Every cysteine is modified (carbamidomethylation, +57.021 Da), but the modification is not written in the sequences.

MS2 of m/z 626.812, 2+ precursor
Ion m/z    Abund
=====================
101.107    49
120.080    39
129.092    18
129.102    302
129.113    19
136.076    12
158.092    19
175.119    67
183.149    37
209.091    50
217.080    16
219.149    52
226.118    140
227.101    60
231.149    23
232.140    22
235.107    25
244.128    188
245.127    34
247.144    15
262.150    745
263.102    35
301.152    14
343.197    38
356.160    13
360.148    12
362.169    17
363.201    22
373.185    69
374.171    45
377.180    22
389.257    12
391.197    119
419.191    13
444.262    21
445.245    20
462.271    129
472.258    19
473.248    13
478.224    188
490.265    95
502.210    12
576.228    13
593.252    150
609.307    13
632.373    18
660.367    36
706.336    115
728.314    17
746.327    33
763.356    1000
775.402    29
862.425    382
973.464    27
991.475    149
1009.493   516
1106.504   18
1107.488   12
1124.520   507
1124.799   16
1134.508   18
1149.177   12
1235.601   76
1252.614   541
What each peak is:
y1 175.12
y2 262.15
y3 377.18
y4 478.22
y5 593.25
y6 706.34
y7 763.36
y8 862.43
y9 1009.49
y10 1124.52
b2 244.13
b3 391.20
b4 490.27
b6 660.37
b7 775.40
b9 991.48
y1-NH3 158.09
y2-NH3 245.13
y3-NH3 360.15
y5-NH3 576.23
y7-NH3 746.33
y10-H2O 1106.50
y10-NH3 1107.49
b2-H2O 226.12
b2-NH3 227.10
b3-H2O 373.19
b3-NH3 374.17
b4-H2O 472.26
b9-H2O 973.46
a1 101.11
a3 363.20
a4 462.27
a6 632.37
p 1252.61
internal-DT 217.08
internal-FV-CO 219.15
internal-DF-CO 235.11
internal-FV 247.14
internal-DF 263.10
internal-DFV 362.17
internal-DFVG 419.19
immonium F 120.08
immonium R 129.11
Top hit: KDFVGLDTDSR
Match probability: 99%
Molecular formula: C53H85N15O20 | Matched intensity: 88% | Observed mass: 1251.609 Da

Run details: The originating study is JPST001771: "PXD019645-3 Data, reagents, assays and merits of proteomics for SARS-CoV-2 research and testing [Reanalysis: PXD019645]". Experimental condition: material: cells. Digestion: trypsin. The instrument in this experiment was Orbitrap Fusion Lumos.